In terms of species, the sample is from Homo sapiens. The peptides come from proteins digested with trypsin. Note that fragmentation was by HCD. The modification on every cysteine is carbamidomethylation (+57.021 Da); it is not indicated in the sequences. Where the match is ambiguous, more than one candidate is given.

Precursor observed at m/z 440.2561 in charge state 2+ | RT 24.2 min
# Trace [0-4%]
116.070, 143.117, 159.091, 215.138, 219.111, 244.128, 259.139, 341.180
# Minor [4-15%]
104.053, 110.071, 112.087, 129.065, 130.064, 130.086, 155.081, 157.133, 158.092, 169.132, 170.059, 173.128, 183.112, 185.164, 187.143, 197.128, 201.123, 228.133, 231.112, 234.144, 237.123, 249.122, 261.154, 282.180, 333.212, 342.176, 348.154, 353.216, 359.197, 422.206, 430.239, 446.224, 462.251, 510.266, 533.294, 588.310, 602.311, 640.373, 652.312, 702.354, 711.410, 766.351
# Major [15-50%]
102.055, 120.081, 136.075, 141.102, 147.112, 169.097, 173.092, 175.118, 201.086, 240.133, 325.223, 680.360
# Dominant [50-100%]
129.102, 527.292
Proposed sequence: APAIPAPSR (0.99)
Modified residues: none; Theoretical neutral mass: 878.4974 Da; Precursor error: +0.3 ppm; Explained intensity: 41%; Bond coverage: 5 of 8; From protein: Golgi-associated RAB2 interactor protein 5B (GARIN5B, Q8N5Q1); Measured neutral mass: 878.498 Da
Annotation: 112.087 is imm. R-NH3, 141.102 is a2, 158.092 is y1-NH3, 169.097 is b2, 175.118 is y1, 240.133 is b3, 282.180 is PAI internal, 325.223 is a4, 342.176 is y3-NH3, 353.216 is b4, 430.239 is y4, 510.266 is y5-NH3, 527.292 is y5, 640.373 is y6, 711.410 is y7